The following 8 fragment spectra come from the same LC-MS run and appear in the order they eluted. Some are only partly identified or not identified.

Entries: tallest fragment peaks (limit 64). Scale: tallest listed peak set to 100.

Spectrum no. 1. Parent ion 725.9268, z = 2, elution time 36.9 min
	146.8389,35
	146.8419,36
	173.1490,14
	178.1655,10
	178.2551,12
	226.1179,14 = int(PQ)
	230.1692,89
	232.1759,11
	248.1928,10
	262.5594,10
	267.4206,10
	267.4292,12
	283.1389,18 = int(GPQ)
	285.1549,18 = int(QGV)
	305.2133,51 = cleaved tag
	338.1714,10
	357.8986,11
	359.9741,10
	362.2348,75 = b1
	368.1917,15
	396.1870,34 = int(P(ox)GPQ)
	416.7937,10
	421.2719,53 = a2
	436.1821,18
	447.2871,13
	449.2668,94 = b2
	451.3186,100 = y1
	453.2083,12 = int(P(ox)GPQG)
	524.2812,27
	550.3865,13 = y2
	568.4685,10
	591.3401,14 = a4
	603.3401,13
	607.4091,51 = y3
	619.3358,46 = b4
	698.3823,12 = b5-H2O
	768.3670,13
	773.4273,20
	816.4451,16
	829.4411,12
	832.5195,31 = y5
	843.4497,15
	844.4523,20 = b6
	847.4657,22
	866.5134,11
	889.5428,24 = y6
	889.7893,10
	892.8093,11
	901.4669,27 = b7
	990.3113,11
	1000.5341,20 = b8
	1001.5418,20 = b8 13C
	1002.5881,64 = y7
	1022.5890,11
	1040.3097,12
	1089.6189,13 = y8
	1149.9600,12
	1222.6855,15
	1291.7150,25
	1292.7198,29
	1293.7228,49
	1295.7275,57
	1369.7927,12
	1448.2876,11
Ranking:
#1 (tmtpro)-GSP(ox)GPQGVK(tmtpro)	0.90
Matched intensity: 52% | Cleavages seen: 7 of 8

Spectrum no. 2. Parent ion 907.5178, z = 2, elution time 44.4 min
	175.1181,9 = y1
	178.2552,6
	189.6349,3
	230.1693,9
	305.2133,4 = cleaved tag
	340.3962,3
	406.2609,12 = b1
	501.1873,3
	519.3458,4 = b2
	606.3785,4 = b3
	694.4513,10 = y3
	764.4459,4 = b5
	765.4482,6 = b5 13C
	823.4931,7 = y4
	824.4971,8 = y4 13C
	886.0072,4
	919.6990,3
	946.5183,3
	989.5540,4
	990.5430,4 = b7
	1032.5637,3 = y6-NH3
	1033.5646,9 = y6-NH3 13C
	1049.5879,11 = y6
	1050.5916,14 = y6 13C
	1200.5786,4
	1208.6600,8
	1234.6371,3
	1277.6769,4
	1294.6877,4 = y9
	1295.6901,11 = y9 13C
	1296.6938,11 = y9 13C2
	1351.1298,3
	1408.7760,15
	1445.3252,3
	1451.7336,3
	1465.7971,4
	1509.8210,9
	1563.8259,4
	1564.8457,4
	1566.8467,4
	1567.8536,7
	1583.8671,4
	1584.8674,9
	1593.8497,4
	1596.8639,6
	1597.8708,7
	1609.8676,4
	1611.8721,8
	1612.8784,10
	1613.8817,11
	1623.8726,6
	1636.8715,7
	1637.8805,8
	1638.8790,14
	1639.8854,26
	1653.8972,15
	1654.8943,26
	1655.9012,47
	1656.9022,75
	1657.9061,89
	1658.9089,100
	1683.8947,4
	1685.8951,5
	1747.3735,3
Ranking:
#1 (tmtpro)-TLSGTPEESK(tmtpro)R isolated at M+1	0.90
Matched intensity: 18% | Cleavages seen: 7 of 10

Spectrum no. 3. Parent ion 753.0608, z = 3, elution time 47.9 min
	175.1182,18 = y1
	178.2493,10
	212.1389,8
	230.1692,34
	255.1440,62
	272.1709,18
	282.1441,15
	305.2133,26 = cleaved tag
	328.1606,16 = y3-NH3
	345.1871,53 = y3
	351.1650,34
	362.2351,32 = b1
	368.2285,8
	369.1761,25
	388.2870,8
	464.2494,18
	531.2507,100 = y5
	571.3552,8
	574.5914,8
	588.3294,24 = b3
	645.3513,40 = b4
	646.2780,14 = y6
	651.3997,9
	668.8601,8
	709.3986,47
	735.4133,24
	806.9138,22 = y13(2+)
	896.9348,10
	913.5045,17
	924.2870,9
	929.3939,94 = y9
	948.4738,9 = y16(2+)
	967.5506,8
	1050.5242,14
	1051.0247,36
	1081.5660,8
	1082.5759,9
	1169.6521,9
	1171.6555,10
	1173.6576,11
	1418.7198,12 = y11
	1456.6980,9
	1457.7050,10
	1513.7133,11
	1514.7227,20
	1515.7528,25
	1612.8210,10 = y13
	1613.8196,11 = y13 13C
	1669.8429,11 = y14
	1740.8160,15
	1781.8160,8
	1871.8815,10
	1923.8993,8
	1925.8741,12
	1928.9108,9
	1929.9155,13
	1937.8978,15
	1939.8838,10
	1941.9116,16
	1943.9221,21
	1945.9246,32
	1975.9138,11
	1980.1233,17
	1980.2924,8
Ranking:
#1 (tmtpro)-GPEGPPGK(tmtpro)PGEDGEP(ox)GR	0.75

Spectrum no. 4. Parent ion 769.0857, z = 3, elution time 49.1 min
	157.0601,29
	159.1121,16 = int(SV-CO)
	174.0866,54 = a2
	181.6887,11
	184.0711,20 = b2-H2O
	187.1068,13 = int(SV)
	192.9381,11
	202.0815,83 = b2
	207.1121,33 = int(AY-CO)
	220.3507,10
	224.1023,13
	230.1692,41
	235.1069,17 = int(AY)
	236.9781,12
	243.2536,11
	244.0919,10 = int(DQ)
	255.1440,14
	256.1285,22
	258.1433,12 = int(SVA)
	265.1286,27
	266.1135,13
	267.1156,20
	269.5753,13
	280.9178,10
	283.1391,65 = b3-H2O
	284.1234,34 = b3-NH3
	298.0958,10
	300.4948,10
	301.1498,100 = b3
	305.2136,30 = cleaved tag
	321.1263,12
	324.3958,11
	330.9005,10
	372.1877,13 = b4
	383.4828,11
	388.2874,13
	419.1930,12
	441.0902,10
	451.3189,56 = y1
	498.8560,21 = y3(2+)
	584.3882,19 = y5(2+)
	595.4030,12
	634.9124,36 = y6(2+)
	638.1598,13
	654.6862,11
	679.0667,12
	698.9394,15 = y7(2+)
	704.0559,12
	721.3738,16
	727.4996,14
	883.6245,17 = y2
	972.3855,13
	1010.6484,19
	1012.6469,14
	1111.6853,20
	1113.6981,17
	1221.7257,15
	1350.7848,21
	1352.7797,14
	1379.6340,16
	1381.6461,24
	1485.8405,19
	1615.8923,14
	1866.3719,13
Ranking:
#1 NSVAYMDQQTGNLK(tmtpro)K(tmtpro)	0.99
Matched intensity: 50% | Cleavages seen: 9 of 14

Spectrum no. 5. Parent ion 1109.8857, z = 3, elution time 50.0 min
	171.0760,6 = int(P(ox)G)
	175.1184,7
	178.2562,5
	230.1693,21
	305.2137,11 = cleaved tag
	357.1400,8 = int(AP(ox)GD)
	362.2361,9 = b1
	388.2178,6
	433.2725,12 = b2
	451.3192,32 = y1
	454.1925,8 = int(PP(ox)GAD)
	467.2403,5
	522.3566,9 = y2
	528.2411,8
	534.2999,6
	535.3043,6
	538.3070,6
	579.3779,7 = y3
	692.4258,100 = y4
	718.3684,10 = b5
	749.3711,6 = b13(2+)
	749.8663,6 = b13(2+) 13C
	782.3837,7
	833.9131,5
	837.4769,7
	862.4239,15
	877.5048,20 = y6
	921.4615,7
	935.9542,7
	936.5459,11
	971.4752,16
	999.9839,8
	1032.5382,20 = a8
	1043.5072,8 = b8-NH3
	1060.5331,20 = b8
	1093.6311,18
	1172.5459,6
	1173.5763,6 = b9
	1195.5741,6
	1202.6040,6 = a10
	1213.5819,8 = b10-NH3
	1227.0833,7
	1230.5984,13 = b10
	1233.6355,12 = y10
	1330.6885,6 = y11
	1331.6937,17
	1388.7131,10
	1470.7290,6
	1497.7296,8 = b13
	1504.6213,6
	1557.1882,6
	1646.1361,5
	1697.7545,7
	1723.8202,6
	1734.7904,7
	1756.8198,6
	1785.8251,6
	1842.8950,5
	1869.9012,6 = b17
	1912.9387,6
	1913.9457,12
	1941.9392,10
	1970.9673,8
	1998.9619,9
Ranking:
#1 (tmtpro)-GAP(ox)GDRGEP(ox)GPP(ox)GPAGFAGPP(ox)GADGQP(ox)GAK(tmtpro)	0.65

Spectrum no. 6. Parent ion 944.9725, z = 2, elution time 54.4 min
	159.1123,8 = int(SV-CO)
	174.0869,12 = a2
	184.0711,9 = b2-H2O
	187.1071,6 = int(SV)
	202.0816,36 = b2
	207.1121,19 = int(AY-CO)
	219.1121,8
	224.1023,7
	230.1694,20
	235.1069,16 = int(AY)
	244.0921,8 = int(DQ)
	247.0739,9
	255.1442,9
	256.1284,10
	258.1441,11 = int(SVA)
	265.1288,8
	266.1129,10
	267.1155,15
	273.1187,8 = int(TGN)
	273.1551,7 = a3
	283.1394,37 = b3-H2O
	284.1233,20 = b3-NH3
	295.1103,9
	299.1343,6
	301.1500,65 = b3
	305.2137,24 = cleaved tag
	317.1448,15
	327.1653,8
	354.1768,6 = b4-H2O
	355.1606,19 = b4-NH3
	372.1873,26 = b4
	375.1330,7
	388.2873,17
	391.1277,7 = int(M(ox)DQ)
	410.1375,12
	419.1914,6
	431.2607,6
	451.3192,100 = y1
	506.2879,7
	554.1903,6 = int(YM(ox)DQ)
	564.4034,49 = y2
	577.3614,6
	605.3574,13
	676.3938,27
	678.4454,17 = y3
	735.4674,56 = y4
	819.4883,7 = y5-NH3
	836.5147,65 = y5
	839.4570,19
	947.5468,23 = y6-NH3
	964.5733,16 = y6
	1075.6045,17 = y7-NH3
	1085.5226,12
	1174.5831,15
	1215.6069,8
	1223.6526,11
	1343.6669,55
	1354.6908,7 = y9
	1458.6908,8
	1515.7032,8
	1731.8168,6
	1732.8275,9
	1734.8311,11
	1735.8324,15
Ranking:
#1 NSVAYM(ox)DQQTGNLK(tmtpro)	0.99
Matched intensity: 63% | Cleavages seen: 10 of 13

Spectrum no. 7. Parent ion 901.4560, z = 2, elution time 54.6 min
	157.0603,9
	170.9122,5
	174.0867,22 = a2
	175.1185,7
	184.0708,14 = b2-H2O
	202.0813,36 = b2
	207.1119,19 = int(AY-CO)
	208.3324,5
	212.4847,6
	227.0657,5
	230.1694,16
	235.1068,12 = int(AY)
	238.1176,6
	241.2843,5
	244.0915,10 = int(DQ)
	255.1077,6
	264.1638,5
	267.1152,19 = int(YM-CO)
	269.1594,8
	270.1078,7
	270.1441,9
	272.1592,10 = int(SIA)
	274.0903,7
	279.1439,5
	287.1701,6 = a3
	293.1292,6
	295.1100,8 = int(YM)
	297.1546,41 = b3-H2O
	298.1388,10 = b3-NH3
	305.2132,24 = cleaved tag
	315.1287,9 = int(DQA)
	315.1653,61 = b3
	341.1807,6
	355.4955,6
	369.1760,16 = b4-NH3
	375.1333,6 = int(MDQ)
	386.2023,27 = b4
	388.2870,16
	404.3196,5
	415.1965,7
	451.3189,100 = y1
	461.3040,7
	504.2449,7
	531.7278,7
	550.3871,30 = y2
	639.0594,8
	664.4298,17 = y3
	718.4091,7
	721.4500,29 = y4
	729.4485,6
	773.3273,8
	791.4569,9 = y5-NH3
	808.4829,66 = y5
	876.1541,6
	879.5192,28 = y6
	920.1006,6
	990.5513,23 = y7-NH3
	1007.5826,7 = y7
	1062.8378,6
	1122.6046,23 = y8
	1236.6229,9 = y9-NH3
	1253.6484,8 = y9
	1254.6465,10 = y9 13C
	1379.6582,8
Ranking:
#1 NSIAYMDQASGNVK(tmtpro)	0.99
Matched intensity: 75% | Cleavages seen: 12 of 13

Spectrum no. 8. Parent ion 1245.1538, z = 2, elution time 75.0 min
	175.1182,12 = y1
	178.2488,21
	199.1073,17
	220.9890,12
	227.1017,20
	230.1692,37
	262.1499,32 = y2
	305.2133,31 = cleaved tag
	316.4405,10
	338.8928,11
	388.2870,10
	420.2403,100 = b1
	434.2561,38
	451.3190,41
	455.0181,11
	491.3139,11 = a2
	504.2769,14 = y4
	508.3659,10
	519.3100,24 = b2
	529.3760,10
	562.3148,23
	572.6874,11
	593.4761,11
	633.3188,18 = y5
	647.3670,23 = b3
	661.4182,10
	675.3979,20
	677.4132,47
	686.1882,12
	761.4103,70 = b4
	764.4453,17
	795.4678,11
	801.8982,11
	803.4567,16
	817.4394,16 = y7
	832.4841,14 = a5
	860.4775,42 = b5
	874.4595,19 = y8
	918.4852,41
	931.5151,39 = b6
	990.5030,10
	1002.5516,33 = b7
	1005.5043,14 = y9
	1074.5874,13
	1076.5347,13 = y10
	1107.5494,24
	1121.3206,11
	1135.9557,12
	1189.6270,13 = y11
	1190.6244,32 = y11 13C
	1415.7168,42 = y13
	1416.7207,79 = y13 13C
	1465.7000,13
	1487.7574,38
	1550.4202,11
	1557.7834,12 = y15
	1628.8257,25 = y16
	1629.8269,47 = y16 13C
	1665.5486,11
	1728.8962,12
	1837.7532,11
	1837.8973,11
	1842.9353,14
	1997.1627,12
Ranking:
#1 (tmtpro)-DVQNVAAAPELAMGALELESR isolated at M+1	0.99
Matched intensity: 53% | Cleavages seen: 17 of 20

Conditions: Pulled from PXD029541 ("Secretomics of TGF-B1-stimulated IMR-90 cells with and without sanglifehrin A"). The biological material was derived from Homo sapiens. Conditions of this sample: strain: IMR-90; material: lung fibroblast culture supernatant (secretome); method: TMT multiplexed, Orbitrap Fusion Lumos; extract: tryptic peptides. Proteins were digested with trypsin.